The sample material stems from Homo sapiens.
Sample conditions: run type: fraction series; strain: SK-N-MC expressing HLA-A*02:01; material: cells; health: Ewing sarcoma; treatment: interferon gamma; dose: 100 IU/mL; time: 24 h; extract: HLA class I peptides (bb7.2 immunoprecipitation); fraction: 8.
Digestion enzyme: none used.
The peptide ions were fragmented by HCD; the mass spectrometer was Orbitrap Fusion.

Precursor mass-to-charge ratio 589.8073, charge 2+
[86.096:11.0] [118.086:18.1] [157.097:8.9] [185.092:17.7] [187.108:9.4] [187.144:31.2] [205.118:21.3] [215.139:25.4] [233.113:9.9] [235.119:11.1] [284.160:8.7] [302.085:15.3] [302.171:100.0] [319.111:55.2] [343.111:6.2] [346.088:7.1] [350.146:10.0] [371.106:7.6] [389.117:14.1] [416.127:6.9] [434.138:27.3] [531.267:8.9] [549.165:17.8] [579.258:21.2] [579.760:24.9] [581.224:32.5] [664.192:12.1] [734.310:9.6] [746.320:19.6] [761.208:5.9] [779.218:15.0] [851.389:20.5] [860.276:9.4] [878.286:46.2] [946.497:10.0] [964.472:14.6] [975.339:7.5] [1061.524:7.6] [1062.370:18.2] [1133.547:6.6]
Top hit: TLLPHDPTADV (fairly high)
Calculated monoisotopic mass: 1177.5979 Da
Error: +1.8 ppm
Explained intensity: 23%
Bonds covered: 4 of 10
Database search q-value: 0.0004
Organism: Homo sapiens
Neutral mass: 1177.600 Da
Residues the ladder does not order: T1-L2, P4-A9
Identified fragments: L/I immonium 86.096, y1 118.086, a2 187.144, b2 215.139, y2 233.113, internal PHD 350.146, b10++ 531.267, y8 851.389, b9 946.497, y9 964.472, b10 1061.524